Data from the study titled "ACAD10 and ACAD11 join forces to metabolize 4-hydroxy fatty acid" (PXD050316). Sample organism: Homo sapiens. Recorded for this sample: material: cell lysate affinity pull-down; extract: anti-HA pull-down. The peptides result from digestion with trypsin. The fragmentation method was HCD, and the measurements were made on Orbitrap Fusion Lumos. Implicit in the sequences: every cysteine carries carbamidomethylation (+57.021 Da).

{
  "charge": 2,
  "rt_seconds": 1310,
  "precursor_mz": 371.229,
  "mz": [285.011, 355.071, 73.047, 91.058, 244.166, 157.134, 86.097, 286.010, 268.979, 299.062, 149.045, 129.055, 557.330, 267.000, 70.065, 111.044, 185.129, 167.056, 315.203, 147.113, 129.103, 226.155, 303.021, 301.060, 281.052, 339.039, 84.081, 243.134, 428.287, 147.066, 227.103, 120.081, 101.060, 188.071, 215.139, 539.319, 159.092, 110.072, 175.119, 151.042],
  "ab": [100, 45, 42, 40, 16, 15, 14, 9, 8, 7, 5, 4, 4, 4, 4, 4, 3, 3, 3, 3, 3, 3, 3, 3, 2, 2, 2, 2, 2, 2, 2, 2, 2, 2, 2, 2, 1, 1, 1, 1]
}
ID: ALELAPK
ID confidence: fairly confident, 85%
Explained intensity: 20% | Bonds covered: 5 of 6 | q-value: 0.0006 | From protein: Dehydrogenase/reductase SDR family member 2, mitochondrial (DHRS2, Q13268) | Species: Homo sapiens | Measured neutral mass: 740.443 Da | Residues the ladder does not order: A1-L2
Fragment matches: 147.113 y1 | 244.166 y2 | 315.203 y3 | 428.287 y4 | 557.330 y5 | 185.129 b2 | 129.103 y1-H2O | 226.155 y2-H2O | 539.319 y5-H2O | 157.134 a2 | 70.065 imm P | 84.081 imm K-NH3 | 86.097 imm L/I